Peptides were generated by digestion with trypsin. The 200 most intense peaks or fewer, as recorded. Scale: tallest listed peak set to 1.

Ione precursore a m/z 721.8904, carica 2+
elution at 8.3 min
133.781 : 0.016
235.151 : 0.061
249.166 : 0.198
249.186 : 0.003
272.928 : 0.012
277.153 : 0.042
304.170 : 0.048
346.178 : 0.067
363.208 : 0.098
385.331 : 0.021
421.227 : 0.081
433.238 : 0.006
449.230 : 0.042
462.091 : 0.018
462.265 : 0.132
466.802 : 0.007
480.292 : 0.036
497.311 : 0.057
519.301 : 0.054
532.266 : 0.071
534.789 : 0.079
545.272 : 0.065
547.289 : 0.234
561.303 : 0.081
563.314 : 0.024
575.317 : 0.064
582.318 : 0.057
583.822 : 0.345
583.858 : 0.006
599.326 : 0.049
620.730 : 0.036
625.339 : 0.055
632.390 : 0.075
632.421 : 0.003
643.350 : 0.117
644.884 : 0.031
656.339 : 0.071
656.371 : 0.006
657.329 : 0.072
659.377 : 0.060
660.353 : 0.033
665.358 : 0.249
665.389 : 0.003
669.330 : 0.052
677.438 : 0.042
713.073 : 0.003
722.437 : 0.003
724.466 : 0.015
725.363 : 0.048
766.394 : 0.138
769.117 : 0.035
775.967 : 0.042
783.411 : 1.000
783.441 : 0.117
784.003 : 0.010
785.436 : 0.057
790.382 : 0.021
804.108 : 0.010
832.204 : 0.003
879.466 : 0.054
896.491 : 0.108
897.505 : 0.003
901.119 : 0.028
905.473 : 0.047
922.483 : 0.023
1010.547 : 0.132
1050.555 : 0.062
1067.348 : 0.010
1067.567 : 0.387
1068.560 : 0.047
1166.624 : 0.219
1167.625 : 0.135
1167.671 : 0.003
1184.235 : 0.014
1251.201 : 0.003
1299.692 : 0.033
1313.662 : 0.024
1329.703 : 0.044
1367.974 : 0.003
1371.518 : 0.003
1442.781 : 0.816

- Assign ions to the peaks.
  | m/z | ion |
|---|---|
| 462.27 | y4 |
| 599.33 | y5 +H |
| 783.41 | y7 +PS |
| 896.49 | y8 +L |
| 1010.55 | y9 +N |
| 1067.57 | y10 +G |
| 1166.62 | y11 +V |
| 583.82 | y11^2 |
| 1329.70 | y12 +Y |
| 665.36 | y12^2 |
| 277.15 | b2 +IY |
| 433.24 | b4 +VG |
| 547.29 | b5 +N |
| 346.18 | y3-NH3 |
| 669.33 | y6-NH3 |
| 766.39 | y7-NH3 |
| 879.47 | y8-NH3 |
| 1050.56 | y10-NH3 |
| 575.32 | y11-NH3^2 |
| 656.34 | y12-H2O^2 |
| 643.35 | b6-NH3 |
| 582.32 | b11-H2O^2 |
| 1442.78 | precursor |
| 1167.63 | y11 iso1 |

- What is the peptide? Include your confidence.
  #1 IYVGNLPSHVTSR: 0.99

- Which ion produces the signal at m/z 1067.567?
  mz=1067.567; ion=y10; description=the last 10 residues (GNLPSHVTSR), charge 1+